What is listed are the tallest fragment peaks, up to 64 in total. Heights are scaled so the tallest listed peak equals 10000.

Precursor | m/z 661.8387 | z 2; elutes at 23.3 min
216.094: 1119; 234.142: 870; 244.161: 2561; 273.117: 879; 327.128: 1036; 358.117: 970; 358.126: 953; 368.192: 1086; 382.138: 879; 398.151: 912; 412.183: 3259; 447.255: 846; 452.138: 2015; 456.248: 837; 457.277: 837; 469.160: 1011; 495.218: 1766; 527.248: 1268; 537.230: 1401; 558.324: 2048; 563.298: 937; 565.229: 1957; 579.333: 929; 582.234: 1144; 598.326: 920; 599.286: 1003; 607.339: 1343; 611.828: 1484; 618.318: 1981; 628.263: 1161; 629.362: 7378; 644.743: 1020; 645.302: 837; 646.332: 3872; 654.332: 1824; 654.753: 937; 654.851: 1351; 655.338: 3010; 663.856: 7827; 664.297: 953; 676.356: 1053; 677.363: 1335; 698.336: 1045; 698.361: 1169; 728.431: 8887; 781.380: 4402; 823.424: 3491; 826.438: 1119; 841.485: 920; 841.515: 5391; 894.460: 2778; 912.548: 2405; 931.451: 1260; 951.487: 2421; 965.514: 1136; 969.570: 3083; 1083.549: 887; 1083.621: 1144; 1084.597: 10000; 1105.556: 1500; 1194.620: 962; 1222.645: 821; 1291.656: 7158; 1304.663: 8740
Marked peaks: {"234.142": "y2", "447.255": "y5", "676.356": "y7", "823.424": "y8", "894.460": "y9", "951.487": "y10", "1194.620": "y13", "216.094": "b2", "273.117": "b3", "412.183": "b5-NH3"}
Proposed sequence: QSGVGAFTQGGVSK - good
PTMs: none | Molecular formula: C56H91N17O20 | Precursor error: +0.2 ppm | Explained intensity: 12% | Protein match: Outer membrane protein oprM (CCNA_03299, A0A0H3CB93) | Taxon: Caulobacter vibrioides | Observed mass: 1321.663 Da | Peptide ends: one end was not made by the enzyme | Residues the ladder does not order: T8-Q9, G10-V12, S13-K14

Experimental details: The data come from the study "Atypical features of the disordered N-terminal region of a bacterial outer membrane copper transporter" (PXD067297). Sample from Caulobacter vibrioides NA1000. Sample conditions: strain: NA1000; medium: PYE. Protease for the digest: trypsin. For these measurements the instrument was timsTOF Pro.